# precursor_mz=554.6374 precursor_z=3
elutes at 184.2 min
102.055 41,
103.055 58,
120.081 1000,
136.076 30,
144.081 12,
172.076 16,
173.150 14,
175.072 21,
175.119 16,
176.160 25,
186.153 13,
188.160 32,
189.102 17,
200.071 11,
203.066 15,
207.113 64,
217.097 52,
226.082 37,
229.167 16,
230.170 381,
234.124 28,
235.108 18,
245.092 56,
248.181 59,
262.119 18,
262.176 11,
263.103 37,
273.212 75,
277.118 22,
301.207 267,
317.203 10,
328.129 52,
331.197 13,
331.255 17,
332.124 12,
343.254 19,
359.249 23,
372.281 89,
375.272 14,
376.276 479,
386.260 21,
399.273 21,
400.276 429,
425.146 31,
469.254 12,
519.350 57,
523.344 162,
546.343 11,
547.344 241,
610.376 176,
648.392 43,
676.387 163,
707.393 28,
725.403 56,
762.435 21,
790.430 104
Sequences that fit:
1. [TMT6plex]-AVFENFDSFK[TMT6plex] (99%)
Bond coverage: 9 of 9 | Neutral mass: 1660.890 Da | Residues whose order the peaks leave open: none
Peaks accounted for:
y1+	376.28
y2+	523.34
y2++	262.18
y3+	610.38
y4+	725.40
b1+	301.21
b2+	400.28
b3+	547.34
b4+	676.39
b5+	790.43
y1-NH3+	359.25
y4-H2O+	707.39
a1+	273.21
a2+	372.28
a3+	519.35
a4+	648.39
a5+	762.44
DS-CO internal	175.07
DS internal	203.07
SF-CO internal	207.11
SF-H2O internal	217.10
NF-CO internal	234.12
SF internal	235.11
NF internal	262.12
FD internal	263.10
FE internal	277.12
imm E	102.06
imm F	120.08
intact tag	230.17

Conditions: The proteins underwent trypsin digestion. Data were collected with HCD fragmentation on Q Exactive HF.